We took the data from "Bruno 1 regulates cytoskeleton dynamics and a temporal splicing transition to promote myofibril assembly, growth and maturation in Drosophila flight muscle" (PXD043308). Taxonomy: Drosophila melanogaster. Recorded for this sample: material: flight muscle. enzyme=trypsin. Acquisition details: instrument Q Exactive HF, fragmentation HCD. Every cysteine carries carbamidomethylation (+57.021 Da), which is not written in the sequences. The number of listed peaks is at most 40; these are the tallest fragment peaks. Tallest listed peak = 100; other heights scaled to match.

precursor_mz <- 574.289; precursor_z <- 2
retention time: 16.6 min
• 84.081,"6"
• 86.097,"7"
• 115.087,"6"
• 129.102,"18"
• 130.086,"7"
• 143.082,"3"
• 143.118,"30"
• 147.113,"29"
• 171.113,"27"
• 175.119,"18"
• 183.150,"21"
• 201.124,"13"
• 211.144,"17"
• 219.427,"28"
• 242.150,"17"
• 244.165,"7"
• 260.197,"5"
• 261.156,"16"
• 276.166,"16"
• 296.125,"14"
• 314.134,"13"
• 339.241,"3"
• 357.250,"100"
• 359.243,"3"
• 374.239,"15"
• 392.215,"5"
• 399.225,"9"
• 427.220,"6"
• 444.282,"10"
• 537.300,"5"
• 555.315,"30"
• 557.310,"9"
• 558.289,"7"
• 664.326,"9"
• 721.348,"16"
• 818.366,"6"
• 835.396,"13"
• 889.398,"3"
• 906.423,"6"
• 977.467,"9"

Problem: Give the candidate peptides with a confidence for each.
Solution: AVAANGGGSASSAK
Confidence: 0.99

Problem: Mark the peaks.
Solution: [(147.11, "y1"), (392.22, "y4"), (664.33, "y8"), (721.35, "y9"), (835.40, "y10"), (906.42, "y11"), (977.47, "y12"), (171.11, "b2"), (242.15, "b3"), (129.10, "y1-18"), (130.09, "y1-17"), (201.12, "y2-17"), (818.37, "y10-17"), (889.40, "y11-17"), (143.12, "a2"), (84.08, "immonium K-17")]

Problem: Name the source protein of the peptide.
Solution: Aluminum tubes, isoform G (alt, Q960Y8), residues 694 to 707.

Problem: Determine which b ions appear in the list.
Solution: b2 and b3.

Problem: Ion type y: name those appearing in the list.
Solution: y1, y4, y8, y9, y10, y11 and y12.

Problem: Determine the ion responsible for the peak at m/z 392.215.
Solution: That's y4 at m/z 392.215, in other words the last 4 residues (SSAK), charge 1+.